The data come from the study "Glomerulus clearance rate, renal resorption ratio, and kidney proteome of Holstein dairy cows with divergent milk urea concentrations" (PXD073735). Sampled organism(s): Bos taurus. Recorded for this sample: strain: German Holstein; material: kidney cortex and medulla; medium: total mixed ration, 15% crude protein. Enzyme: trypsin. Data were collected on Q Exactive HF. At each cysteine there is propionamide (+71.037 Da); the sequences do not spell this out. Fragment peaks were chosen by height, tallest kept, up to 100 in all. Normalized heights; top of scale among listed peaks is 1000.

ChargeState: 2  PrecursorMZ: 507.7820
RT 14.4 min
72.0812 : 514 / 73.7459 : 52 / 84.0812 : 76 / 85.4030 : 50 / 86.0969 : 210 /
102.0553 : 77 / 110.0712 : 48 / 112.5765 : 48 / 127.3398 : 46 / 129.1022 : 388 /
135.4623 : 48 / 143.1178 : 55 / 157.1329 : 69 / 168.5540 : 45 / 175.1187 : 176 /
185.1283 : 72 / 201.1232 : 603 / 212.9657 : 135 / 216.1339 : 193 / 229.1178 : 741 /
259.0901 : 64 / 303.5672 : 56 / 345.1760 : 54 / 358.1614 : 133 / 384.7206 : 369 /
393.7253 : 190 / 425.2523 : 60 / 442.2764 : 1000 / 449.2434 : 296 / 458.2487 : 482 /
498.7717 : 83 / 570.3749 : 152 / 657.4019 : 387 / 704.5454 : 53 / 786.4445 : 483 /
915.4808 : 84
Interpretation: VEESKPGLR
Confidence: 99%
Chemical formula: C43H75N13O15
Mass error: -1.1 ppm
Share of listed intensity explained: 85%
Backbone bonds with an ion: 6 of 8
Species: Bos taurus
Neutral mass: 1013.549 Da
Order not fixed by the main ion series: P6-L8
Matched peaks:
72.0812 → V immonium
84.0812 → K-NH3 immonium
86.0969 → L/I immonium
102.0553 → E immonium
175.1187 → y1
201.1232 → a2
216.1339 → internal SK
229.1178 → b2
259.0901 → internal EE
345.1760 → internal ESK
358.1614 → b3
384.7206 → y7-H2O^2+
393.7253 → y7^2+
425.2523 → y4-NH3
442.2764 → y4
449.2434 → y8-H2O^2+
458.2487 → y8^2+
498.7717 → precursor-H2O^2+
570.3749 → y5
657.4019 → y6
786.4445 → y7
915.4808 → y8